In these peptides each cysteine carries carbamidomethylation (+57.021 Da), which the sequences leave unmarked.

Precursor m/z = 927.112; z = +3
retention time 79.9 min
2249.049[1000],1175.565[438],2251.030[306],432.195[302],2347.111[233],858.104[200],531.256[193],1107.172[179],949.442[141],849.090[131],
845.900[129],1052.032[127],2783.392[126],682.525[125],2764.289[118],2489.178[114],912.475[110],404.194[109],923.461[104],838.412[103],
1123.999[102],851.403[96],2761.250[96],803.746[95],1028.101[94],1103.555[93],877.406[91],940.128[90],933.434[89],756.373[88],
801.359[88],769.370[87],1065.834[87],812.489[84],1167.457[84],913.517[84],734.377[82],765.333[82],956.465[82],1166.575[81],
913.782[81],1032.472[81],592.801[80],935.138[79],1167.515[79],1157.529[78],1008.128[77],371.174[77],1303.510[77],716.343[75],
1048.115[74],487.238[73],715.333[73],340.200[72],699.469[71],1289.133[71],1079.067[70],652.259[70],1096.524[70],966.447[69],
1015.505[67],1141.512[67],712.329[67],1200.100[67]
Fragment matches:
  812.49 y7
  756.37 y13++
  1096.52 y19++
  2249.05 y20 +G
  432.20 b4
  531.26 b5 +V
  404.19 a4
Proposed sequence: GM(+15.99)NLVGYDAM(+15.99)AIGNHEFDNPLTVLR, probability 60%

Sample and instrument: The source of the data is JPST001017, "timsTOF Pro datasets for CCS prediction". Derived from Escherichia coli. Enzyme used for proteolysis: trypsin. Analysis was carried out on timsTOF Pro.